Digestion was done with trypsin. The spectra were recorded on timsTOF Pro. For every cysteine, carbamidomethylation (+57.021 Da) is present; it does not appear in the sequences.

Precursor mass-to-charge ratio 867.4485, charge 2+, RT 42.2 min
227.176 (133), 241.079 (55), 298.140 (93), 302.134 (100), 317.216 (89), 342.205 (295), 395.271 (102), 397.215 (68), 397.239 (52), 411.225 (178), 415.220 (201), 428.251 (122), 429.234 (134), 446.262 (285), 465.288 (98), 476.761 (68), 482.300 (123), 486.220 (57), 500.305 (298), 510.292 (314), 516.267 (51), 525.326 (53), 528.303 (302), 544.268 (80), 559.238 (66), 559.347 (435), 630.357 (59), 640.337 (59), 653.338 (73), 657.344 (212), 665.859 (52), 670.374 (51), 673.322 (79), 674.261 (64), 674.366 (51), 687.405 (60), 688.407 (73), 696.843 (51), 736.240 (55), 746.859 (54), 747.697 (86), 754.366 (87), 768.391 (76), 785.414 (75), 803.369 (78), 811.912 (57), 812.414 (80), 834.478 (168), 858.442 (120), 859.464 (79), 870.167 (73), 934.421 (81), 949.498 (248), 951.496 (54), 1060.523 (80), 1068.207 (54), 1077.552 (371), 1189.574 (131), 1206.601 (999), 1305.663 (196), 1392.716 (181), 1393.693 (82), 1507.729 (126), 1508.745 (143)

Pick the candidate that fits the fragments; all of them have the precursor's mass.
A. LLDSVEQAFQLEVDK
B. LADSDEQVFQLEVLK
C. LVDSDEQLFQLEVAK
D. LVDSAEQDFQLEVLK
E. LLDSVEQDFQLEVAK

Candidate E.

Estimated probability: 0.99
Labelled peaks:
  1206.601 y10
  559.347 y5
  1077.552 y9
  510.292 b5-H2O
  528.303 b5
  500.305 a5
  342.205 b3
  446.262 y4
  949.498 y8
  657.344 b6
  415.220 internal LDSV
  1305.663 y11
  1392.716 y12
  411.225 b4-H2O
  834.478 y7
  429.234 b4
  227.176 b2
  1189.574 y10-NH3
  1507.729 y13
  428.251 y4-H2O
  858.442 prec-H2O^2
  302.134 internal DSV
  317.216 y3
  754.366 y13^2
  1060.523 y9-NH3
  785.414 b7
  653.338 y11^2
  687.405 y6
  670.374 y6-NH3